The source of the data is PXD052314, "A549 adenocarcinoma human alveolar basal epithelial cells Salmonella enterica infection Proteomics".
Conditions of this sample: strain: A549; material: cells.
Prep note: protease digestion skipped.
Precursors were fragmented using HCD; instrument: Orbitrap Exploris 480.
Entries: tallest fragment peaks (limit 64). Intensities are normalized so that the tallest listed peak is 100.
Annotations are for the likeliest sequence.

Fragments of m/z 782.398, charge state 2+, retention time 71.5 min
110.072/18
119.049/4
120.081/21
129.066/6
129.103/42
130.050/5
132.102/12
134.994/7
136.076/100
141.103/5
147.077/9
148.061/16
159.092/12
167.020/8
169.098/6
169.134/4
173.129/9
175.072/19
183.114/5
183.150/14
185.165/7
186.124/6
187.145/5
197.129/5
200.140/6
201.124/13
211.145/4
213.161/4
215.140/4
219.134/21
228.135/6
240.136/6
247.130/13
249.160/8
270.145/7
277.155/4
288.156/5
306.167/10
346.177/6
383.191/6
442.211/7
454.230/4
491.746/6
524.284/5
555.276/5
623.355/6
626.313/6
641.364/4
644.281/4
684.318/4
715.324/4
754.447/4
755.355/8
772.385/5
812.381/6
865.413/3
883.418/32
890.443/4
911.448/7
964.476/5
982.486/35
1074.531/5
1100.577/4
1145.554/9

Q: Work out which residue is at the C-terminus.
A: Leucine or isoleucine, i.e. L/I.

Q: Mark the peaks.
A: 136.08: Imm-Y | 982.49: b10 | 883.42: b9 | 219.13: y2 | 175.07: SS internal | 201.12: y2-H2O | 132.10: y1 | 306.17: y3 | 1145.55: b11 | 147.08: SS-CO internal | 755.36: b8 | 249.16: YI-CO internal | 228.14: QV internal | 169.10: b2 | 626.31: b7 | 200.14: QV-CO internal | 383.19: PAVD internal | 240.14: b3 | 288.16: y3-H2O | 555.28: b6 | 141.10: a2 | 964.48: b10-H2O | 277.16: YI internal | 454.23: b5 | 865.41: b9-H2O

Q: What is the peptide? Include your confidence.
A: APAVDTAEQVYISSL [0.99]

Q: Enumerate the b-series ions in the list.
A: b2, b3, b5, b6, b7, b8, b9, b10 and b11.

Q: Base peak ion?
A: The signal at m/z 136.076 is annotated Imm-Y: the immonium ion of tyrosine.

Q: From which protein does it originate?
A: 26S proteasome non-ATPase regulatory subunit 14 (PSMD14, O00487, Homo sapiens), residues 22 to 36.